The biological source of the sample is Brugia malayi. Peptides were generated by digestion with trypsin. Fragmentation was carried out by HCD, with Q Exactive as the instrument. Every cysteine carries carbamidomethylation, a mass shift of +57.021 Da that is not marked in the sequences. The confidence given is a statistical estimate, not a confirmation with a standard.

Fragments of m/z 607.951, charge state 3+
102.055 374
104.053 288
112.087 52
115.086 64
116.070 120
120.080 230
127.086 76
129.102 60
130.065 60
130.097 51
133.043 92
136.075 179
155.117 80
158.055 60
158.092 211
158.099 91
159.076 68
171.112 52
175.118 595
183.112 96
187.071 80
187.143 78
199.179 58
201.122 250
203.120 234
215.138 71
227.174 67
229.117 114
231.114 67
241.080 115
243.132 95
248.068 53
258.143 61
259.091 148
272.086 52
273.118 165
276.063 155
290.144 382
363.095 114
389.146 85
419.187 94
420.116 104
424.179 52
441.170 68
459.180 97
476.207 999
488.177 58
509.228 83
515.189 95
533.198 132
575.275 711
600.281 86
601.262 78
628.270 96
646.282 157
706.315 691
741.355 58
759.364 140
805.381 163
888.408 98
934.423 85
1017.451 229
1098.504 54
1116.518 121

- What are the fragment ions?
  175.118 -> y1 +R | 290.144 -> y2 +D | 419.187 -> y3 +E | 476.207 -> y4 +G | 575.275 -> y5 +V | 706.315 -> y6 +M | 805.381 -> y7 +V | 934.423 -> y8 +E | 171.112 -> b2 +LG | 258.143 -> b3 +S | 533.198 -> b5 +CD | 646.282 -> b6 +L | 759.364 -> b7 +I | 888.408 -> b8 +E | 1017.451 -> b9 +E | 1116.518 -> b10 +V | 158.092 -> y1-NH3 | 273.118 -> y2-NH3 | 459.180 -> y4-NH3 | 515.189 -> b5-H2O | 628.270 -> b6-H2O | 741.355 -> b7-H2O | 1098.504 -> b10-H2O | 159.076 -> int(GE-CO) | 187.071 -> int(GE) | 199.179 -> int(LI-CO) | 201.122 -> int(DL-CO) | 203.120 -> int(VM-CO) | 215.138 -> int(IE-CO) | 227.174 -> int(LI) | 229.117 -> int(DL) | 231.114 -> int(VM) | 241.080 -> int(EE-H2O) | 243.132 -> int(IE) | 248.068 -> int(SC) | 259.091 -> int(EE) | 276.063 -> int(CD) | 363.095 -> int(SCD) | 389.146 -> int(CDL) | 420.116 -> int(GSCD) | 102.055 -> imm E | 104.053 -> imm M | 112.087 -> imm R-NH3 | 133.043 -> imm C(cam)

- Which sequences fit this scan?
  LGSCDLIEEVMVGEDR
Conf.: firm

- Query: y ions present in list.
  y1, y2, y3, y4, y5, y6, y7 and y8.